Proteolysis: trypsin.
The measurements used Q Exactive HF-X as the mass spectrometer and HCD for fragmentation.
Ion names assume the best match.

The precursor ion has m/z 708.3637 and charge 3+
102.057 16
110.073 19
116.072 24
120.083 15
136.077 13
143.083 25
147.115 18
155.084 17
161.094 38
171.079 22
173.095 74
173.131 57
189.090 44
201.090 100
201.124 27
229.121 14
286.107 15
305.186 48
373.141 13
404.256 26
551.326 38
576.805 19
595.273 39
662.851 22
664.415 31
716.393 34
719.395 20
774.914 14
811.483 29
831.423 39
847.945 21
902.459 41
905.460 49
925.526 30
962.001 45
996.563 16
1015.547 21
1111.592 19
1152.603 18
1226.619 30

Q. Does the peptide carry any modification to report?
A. Modified: yes (deamidation on N13).

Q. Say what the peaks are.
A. 716.393 [y6], 831.423 [y7], 902.459 [y8], 1015.547 [y9], 1152.603 [y10], 576.805 [y10 2+], 662.851 [y12 2+], 719.395 [y13 2+], 847.945 [y15 2+], 905.460 [y16 2+], 962.001 [y17 2+], 201.090 [b2], 774.914 [y14-NH3 2+], 173.095 [a2], 201.124 [internal LD-CO], 229.121 [internal LD], 373.141 [internal DEQ], 102.057 [immonium E], 110.073 [immonium H]

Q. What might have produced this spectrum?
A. AELDEQITAHLAN(deam)GWAINR - 98%

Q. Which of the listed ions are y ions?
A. y6, y7, y8, y9, y10, y12, y13, y15, y16 and y17.

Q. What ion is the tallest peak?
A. What appears at m/z 201.090 is b2, namely the first 2 residues (AE), charge 1+.